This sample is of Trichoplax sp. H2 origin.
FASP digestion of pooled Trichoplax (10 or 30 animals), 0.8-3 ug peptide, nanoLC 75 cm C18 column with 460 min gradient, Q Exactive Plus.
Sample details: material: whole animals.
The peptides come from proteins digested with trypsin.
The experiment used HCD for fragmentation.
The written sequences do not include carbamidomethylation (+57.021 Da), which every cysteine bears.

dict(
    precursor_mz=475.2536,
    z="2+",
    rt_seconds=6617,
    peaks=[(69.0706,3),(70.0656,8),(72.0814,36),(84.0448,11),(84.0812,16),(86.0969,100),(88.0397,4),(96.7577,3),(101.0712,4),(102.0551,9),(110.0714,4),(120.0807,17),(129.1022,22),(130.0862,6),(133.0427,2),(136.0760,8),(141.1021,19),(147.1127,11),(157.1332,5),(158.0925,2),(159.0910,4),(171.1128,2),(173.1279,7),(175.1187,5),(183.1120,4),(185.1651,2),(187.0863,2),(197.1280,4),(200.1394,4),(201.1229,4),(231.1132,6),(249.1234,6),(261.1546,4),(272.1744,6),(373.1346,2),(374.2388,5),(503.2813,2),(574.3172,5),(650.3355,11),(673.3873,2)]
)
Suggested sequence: EFVAELNK
Probability: 99%
Chemical formula: C43H68N10O14
Calculated monoisotopic mass: 948.4916 Da
Precursor mass error: +1.1 ppm
Matched intensity: 68%
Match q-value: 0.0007
From protein: VHS domain-containing protein (TRIADDRAFT_63602, B3RMS9)
Measured neutral mass: 948.493 Da
Peaks accounted for: 72.0814 (Imm-V), 84.0448 (Imm-E-H2O), 84.0812 (Imm-K-NH3), 86.0969 (Imm-L/I), 102.0551 (a1), 120.0807 (Imm-F), 129.1022 (y1-H2O), 130.0862 (y1-NH3), 147.1127 (y1), 171.1128 (VA internal), 249.1234 (a2), 261.1546 (y2), 374.2388 (y3), 503.2813 (y4), 574.3172 (y5), 673.3873 (y6)